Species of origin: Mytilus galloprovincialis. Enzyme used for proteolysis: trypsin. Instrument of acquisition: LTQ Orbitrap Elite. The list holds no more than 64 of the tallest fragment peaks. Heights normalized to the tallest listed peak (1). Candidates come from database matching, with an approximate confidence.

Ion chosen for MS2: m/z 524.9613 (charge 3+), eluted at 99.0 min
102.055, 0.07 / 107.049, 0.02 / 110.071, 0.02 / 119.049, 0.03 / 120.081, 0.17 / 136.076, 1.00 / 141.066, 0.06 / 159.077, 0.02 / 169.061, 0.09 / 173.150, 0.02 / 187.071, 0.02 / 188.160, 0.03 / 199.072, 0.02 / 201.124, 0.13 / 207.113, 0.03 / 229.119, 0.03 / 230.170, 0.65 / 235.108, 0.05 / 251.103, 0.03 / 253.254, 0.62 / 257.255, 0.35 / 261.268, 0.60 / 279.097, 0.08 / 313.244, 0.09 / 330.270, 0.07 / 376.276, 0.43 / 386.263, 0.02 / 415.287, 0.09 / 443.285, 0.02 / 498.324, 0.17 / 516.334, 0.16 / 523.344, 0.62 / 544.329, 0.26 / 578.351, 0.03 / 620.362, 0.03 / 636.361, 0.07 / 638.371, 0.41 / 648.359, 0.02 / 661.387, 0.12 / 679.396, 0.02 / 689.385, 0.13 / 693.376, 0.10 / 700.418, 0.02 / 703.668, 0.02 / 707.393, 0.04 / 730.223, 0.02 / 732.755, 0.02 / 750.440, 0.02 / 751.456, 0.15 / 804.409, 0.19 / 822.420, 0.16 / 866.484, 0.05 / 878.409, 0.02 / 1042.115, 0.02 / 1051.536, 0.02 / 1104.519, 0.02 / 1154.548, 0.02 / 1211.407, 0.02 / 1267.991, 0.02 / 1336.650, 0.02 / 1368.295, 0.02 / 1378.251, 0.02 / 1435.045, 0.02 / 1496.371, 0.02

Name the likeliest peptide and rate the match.
EGK(+229.16)YDLDFK(+229.16)
Reliability: 99%

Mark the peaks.
| m/z | ion |
|---|---|
| 102.055 | a1 |
| 120.081 | imm. F |
| 136.076 | imm. Y |
| 159.077 | a2 |
| 169.061 | b2-H2O |
| 187.071 | b2 |
| 201.124 | internal DL-CO |
| 229.119 | internal DL |
| 230.170 | cleaved tag |
| 251.103 | internal YD-CO |
| 279.097 | internal YD |
| 376.276 | y1 |
| 415.287 | internal GK(+229.16) |
| 516.334 | a3 |
| 523.344 | y2 |
| 544.329 | b3 |
| 578.351 | internal GK(+229.16)Y |
| 620.362 | y3-H2O |
| 638.371 | y3 |
| 679.396 | a4 |
| 689.385 | b4-H2O |
| 693.376 | internal GK(+229.16)YD |
| 707.393 | b4 |
| 751.456 | y4 |
| 804.409 | b5-H2O |
| 822.420 | b5 |
| 866.484 | y5 |

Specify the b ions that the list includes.
b2, b3, b4 and b5.

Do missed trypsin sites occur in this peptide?
Cleavage did not occur after K3; the total is 1.

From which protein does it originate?
Enolase (MGAL_10B060766, A0A8B6C2P9), residues 254 to 262.